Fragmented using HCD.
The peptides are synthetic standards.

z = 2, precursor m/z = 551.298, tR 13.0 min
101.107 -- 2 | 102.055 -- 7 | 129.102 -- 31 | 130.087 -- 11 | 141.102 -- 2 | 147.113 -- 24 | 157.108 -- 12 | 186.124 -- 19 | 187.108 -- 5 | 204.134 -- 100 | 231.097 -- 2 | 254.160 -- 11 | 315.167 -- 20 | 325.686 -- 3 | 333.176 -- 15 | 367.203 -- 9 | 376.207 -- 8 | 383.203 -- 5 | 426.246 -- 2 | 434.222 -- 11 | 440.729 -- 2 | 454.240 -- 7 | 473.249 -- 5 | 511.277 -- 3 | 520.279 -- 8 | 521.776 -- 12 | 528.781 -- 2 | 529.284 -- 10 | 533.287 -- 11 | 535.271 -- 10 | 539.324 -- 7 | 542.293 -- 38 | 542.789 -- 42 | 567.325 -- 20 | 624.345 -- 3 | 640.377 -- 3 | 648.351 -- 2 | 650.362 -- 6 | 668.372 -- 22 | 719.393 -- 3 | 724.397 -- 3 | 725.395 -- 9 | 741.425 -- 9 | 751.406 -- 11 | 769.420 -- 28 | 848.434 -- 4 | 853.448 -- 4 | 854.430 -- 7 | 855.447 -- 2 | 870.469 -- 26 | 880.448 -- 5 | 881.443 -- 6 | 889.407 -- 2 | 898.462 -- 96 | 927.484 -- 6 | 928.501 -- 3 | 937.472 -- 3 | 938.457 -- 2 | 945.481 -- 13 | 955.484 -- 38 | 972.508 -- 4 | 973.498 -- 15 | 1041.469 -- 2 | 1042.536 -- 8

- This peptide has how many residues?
  It contains 10 residues.

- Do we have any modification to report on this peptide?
  No, none to report.

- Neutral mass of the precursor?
  Evaluating 2 × (m/z − 1.00728) gives 1100.581 Da.

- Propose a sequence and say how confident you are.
  RPEAITTEGK
Assignment confidence: confident
Close rivals: n/a

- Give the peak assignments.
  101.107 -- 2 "imm(K)" | 102.055 -- 7 "imm(E)" | 129.102 -- 31 "y1-H2O" | 130.087 -- 11 "y1-NH3" | 141.102 -- 2 "unknown" | 147.113 -- 24 "y1" | 157.108 -- 12 "unknown" | 186.124 -- 19 "y2-H2O" | 187.108 -- 5 "y2-NH3" | 204.134 -- 100 "y2" | 231.097 -- 2 "internal TE" | 254.160 -- 11 "b2" | 315.167 -- 20 "y3-H2O" | 325.686 -- 3 "b6-H2O²⁺" | 333.176 -- 15 "y3" | 367.203 -- 9 "unknown" | 376.207 -- 8 "b7-H2O²⁺" | 383.203 -- 5 "b3" | 426.246 -- 2 "a4" | 434.222 -- 11 "y4" | 440.729 -- 2 "b8-H2O²⁺" | 454.240 -- 7 "b4" | 473.249 -- 5 "y9²⁺" | 511.277 -- 3 "unknown" | 520.279 -- 8 "unknown" | 521.776 -- 12 "unknown" | 528.781 -- 2 "unknown" | 529.284 -- 10 "unknown" | 533.287 -- 11 "unknown" | 535.271 -- 10 "y5" | 539.324 -- 7 "unknown" | 542.293 -- 38 "p-H2O²⁺" | 542.789 -- 42 "p-NH3²⁺" | 567.325 -- 20 "b5" | 624.345 -- 3 "unknown" | 640.377 -- 3 "a6" | 648.351 -- 2 "y6" | 650.362 -- 6 "b6-H2O" | 668.372 -- 22 "b6" | 719.393 -- 3 "y7" | 724.397 -- 3 "unknown" | 725.395 -- 9 "unknown" | 741.425 -- 9 "a7" | 751.406 -- 11 "b7-H2O" | 769.420 -- 28 "b7" | 848.434 -- 4 "y8" | 853.448 -- 4 "unknown" | 854.430 -- 7 "unknown" | 855.447 -- 2 "unknown" | 870.469 -- 26 "a8" | 880.448 -- 5 "b8-H2O" | 881.443 -- 6 "b8-NH3" | 889.407 -- 2 "unknown" | 898.462 -- 96 "b8" | 927.484 -- 6 "y9-H2O" | 928.501 -- 3 "unknown" | 937.472 -- 3 "b9-H2O" | 938.457 -- 2 "b9-NH3" | 945.481 -- 13 "y9" | 955.484 -- 38 "b9" | 972.508 -- 4 "unknown" | 973.498 -- 15 "unknown" | 1041.469 -- 2 "unknown" | 1042.536 -- 8 "unknown"

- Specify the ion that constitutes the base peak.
  mz=204.134; ion=y2; description=the last 2 residues (GK), charge 1+